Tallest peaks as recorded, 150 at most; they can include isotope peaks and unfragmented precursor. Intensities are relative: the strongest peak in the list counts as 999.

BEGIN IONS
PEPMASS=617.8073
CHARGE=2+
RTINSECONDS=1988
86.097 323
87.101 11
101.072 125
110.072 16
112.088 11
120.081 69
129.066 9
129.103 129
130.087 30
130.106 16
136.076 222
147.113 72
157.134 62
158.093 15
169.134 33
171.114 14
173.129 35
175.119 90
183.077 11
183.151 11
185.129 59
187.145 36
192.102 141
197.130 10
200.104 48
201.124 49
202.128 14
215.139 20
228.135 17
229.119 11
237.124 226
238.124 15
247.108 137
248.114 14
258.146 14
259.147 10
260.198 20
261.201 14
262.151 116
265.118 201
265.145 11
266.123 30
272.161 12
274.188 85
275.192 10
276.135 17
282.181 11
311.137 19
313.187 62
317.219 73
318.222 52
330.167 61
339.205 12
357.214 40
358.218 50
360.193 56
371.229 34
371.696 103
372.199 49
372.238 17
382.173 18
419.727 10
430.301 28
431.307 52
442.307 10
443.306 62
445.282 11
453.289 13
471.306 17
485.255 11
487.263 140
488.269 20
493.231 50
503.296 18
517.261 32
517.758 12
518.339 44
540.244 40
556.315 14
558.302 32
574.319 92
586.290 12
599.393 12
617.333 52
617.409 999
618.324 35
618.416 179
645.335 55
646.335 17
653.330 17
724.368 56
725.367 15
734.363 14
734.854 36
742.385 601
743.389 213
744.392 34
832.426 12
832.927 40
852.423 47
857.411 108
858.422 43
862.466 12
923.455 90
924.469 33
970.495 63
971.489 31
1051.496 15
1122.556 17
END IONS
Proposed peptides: {"YTLDPSAPAGSR": "99%"}
Molecular formula: C53H83N15O19
Precursor mass error: +0.9 ppm
Share of listed intensity explained: 49%
Bond coverage: 8 of 11
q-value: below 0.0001
Organism: Paracoccus denitrificans
Measured neutral mass: 1233.600 Da
Stretches of unproven order: Y1-T2, P8-G10
Peak annotations: imm. L/I = 86.097; imm. L/I isotope = 87.101; int AG-CO = 101.072; imm. R-NH3 = 112.088; int AG = 129.066; imm. Y = 136.076; y1-NH3 = 158.093; y1 = 175.119; int TL-CO = 187.145; int TL-H2O = 197.130; int LD-CO = 201.124; int LD-CO isotope = 202.128; int TL = 215.139; int LD = 229.119; a2 = 237.124; a2 isotope = 238.124; b2-H2O = 247.108; y2 = 262.151; b2 = 265.118; b2 isotope = 266.123; int TLD = 330.167; b3-H2O = 360.193; y8 2+ = 371.696; y4-H2O = 372.199; y5 = 487.263; y5 isotope = 488.269; b4 = 493.231; y6 = 558.302; y7 = 645.335; y7 isotope = 646.335; y8-H2O = 724.368; y8-H2O isotope = 725.367; y8 = 742.385; y8 isotope = 743.389; y8 2nd isotope = 744.392; y9 = 857.411; y9 isotope = 858.422; y10 = 970.495

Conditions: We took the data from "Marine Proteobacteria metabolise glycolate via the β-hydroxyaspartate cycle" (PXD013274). Origin (species): Paracoccus denitrificans PD1222. Experimental condition: strain: PD1222; material: cells; time: mid-exponential phase; extract: SDS lysate, tryptic peptides (SP3). The digest was prepared with trypsin. MS used: Q Exactive.